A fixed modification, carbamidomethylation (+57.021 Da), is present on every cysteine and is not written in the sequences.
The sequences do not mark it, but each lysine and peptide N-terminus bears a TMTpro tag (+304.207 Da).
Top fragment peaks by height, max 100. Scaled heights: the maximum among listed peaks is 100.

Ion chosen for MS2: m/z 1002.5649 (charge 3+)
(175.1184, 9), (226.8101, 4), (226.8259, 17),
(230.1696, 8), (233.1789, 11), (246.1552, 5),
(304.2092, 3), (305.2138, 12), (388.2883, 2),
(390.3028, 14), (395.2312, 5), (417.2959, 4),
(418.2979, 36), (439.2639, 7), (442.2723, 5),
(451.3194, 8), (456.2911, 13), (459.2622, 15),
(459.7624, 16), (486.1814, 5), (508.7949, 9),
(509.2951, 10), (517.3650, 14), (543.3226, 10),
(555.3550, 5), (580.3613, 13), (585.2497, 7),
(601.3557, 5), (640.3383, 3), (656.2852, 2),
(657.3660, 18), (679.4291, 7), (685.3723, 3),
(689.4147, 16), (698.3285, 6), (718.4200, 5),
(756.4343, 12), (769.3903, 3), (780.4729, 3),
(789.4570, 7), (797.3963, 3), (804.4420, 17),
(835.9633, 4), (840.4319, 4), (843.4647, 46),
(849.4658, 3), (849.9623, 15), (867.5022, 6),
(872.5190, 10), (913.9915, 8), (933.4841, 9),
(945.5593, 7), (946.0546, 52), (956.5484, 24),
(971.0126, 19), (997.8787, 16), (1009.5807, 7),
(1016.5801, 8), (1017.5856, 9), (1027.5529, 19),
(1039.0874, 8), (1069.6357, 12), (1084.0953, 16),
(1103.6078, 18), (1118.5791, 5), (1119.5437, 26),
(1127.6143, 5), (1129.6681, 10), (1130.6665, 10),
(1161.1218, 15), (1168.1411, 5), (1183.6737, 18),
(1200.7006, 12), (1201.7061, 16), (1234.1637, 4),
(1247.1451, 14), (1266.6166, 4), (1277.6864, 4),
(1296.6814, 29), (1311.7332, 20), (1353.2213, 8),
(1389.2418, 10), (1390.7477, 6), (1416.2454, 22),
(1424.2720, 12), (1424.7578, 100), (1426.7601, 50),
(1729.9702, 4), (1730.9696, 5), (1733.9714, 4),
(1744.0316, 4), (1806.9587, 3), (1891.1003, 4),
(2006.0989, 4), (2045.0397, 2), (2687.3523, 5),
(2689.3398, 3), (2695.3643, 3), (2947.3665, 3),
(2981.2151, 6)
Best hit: HIYAQVIAPN(+0.98)GSEVLVAASTVEK
Chance of being right: 0.85
Monoisotopic mass: 3004.6730 Da; Precursor mass error: -0.1 ppm; Intensity explained: 19%; Cleavages seen: 14 of 22; Precursor neutral mass: 3004.673 Da; Residues whose order the peaks leave open: P9-V16
Ions assigned: 305.21 -> tag ion, 395.23 -> b4^2, 442.27 -> b1, 451.32 -> y1, 459.26 -> b5^2, 459.76 -> b5^2 M+1, 508.79 -> b6^2, 509.30 -> b6^2 M+1, 555.36 -> b2, 580.36 -> y2, 679.43 -> y3, 718.42 -> b3, 780.47 -> y4, 789.46 -> b4, 867.50 -> y5, 1009.58 -> y7, 1016.58 -> b6, 1017.59 -> b6 M+1, 1129.67 -> b7, 1130.67 -> b7 M+1, 1183.67 -> b8-NH3, 1200.70 -> b8, 1201.71 -> b8 M+1

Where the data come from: Digested with trypsin. The instrument used was Orbitrap Fusion Lumos.